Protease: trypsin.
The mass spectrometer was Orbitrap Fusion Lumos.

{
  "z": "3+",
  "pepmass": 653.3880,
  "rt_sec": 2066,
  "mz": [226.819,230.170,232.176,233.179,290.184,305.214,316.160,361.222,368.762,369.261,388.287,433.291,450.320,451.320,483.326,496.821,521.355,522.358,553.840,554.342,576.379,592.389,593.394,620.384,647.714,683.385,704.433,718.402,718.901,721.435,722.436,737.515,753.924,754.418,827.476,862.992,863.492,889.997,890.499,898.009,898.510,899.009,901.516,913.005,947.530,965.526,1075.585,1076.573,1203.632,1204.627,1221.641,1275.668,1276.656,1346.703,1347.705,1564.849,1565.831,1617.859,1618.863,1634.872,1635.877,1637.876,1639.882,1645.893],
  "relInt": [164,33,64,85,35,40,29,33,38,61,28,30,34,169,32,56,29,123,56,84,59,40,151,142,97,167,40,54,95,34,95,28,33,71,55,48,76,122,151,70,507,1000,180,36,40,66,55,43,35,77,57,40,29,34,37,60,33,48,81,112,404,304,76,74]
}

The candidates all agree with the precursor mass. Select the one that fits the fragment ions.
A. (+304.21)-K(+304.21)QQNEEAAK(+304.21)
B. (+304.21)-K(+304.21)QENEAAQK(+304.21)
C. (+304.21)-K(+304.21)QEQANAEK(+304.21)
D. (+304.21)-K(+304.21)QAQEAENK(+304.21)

Option A: (+304.21)-K(+304.21)QQNEEAAK(+304.21).

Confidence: near certain, 99%
Peaks accounted for: 305.214 is cleaved tag, 369.261 is b1(2+), 433.291 is b2(2+), 451.320 is y1, 522.358 is y2, 554.342 is b4(2+), 593.394 is y3, 647.714 is precursor-17(3+), 683.385 is b6(2+), 704.433 is y4-18, 718.901 is b7(2+), 722.436 is y4, 737.515 is b1, 754.418 is b8(2+), 965.526 is y6, 1203.632 is y8-18, 1221.641 is y8